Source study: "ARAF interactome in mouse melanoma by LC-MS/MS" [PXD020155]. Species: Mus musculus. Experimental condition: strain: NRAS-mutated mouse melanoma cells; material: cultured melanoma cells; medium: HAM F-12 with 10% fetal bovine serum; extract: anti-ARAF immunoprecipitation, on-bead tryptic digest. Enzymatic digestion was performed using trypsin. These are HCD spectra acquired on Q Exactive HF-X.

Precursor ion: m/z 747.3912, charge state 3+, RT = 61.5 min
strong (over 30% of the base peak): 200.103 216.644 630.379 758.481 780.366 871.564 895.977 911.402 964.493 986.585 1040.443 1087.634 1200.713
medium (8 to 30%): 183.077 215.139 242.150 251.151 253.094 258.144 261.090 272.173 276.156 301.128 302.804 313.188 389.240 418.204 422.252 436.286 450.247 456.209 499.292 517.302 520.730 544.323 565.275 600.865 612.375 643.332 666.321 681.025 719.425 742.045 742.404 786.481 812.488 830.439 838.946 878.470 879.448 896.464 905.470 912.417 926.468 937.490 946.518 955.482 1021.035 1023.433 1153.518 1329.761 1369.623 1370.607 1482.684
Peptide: AQLHDTNMELTDLKLQLEK
Posterior probability: 99%
Modified residues: none
Error: -0.0 ppm
Intensity explained: 79%
Backbone bonds with an ion: 16 of 18
Annotation: b_2-17 = 183.077, b_2 = 200.103, internal LT = 215.139, internal QL = 242.150, internal LH = 251.151, internal HD = 253.094, y_2-18 = 258.144, internal ME = 261.090, y_2 = 276.156, b_3 = 313.188, y_3 = 389.240, a_4 = 422.252, y_7^2 = 436.286, b_4 = 450.247, b_8^2 = 456.209, y_4-18 = 499.292, y_4 = 517.302, b_9^2 = 520.730, y_9^2 = 544.323, b_5 = 565.275, y_10^2 = 600.865, y_5-18 = 612.375, y_5 = 630.379, y_16^3 = 643.332, b_6 = 666.321, y_17^3 = 681.025, y_6 = 758.481, b_7 = 780.366, y_7 = 871.564, y_15^2 = 895.977, b_8 = 911.402, b_16^2 = 926.468, y_16-18^2 = 955.482, y_16^2 = 964.493, y_8 = 986.585, y_17^2 = 1021.035, b_9-17 = 1023.433, b_9 = 1040.443, y_9 = 1087.634, b_10 = 1153.518, y_10 = 1200.713, y_11 = 1329.761, b_12 = 1369.623, b_13 = 1482.684